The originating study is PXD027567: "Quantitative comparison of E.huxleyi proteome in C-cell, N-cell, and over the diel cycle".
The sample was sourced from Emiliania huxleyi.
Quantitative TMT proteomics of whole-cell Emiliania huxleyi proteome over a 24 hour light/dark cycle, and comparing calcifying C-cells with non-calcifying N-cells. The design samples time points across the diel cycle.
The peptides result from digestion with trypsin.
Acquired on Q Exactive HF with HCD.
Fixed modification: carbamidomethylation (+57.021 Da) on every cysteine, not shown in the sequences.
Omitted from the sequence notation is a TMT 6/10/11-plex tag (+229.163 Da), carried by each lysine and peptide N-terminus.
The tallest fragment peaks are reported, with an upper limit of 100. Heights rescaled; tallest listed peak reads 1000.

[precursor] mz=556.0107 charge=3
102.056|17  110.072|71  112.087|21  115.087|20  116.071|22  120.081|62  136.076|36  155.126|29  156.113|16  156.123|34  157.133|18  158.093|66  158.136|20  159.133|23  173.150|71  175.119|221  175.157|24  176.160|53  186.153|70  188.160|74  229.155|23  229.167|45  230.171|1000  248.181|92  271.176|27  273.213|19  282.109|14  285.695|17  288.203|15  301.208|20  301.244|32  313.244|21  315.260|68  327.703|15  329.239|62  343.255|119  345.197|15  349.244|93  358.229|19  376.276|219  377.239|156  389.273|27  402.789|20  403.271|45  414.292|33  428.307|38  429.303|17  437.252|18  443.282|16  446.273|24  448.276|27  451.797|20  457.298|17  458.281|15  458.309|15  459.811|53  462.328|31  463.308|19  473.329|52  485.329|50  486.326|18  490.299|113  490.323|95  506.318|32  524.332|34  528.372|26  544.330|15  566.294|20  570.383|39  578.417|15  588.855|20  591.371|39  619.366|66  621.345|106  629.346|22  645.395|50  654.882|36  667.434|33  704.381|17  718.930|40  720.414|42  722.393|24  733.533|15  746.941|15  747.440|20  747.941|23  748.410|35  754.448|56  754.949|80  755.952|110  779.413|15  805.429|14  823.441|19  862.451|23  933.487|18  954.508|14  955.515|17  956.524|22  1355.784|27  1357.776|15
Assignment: FLEENAKK (confident, 99%)
Elemental formula: C68[13C]12H131N14[15N]3O20
Theoretical neutral mass: 1665.0070 Da
Error: +2.0 ppm
Bond coverage: 7 of 7
Peaks accounted for: 102.06: immonium E | 120.08: immonium F | 230.17: tag ion | 349.24: a1 | 376.28: y1 | 377.24: b1 | 402.79: y3++ | 459.81: y4++ | 462.33: a2 | 490.32: b2 | 524.33: y5++ | 588.86: y6++ | 591.37: a3 | 619.37: b3 | 645.40: y7++ | 720.41: a4 | 733.53: y2 | 748.41: b4 | 862.45: b5 | 933.49: b6